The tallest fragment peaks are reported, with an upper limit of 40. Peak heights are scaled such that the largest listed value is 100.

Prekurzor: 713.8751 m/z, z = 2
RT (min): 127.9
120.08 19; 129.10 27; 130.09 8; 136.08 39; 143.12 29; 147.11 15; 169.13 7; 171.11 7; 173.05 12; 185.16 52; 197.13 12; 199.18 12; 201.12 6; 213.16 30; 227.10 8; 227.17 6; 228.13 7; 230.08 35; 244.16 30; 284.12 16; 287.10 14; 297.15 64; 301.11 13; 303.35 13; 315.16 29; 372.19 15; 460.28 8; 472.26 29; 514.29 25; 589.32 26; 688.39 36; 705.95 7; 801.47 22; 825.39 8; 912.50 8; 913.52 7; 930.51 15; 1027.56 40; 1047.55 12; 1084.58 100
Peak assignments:
129.10,y1-H2O
130.09,y1-NH3
143.12,internal GI-CO
147.11,y1
171.11,internal GI
173.05,b2
185.16,internal IV-CO
213.16,internal IV
227.10,internal PE
228.13,internal GIG
230.08,b3
284.12,internal GPE
460.28,y4
514.29,y9^2
589.32,y5
688.39,y6
801.47,y7
912.50,y8-H2O
930.51,y8
1027.56,y9
1084.58,y10
Matches: {"GDGIGPEIVEEAIK": "99%"}
Chemical formula: C62H103N15O23 | Share of listed intensity explained: 60% | Bond coverage: 10 of 13 | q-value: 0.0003 | Protein: 3-isopropylmalate dehydrogenase (leuB, B9L5K3) | Position in protein: 11-24 | Observed mass: 1425.736 Da | Order not fixed by the main ion series: G1-D2, E11-I13

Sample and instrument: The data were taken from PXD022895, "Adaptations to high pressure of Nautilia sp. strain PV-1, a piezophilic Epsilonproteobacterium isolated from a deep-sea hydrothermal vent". The sample analysed here came from Nautilia sp. PV-1. Recorded for this sample: strain: PV-1; material: cells; genome: NZ_CP026530. Digest: trypsin. MS instrument: Q Exactive HF.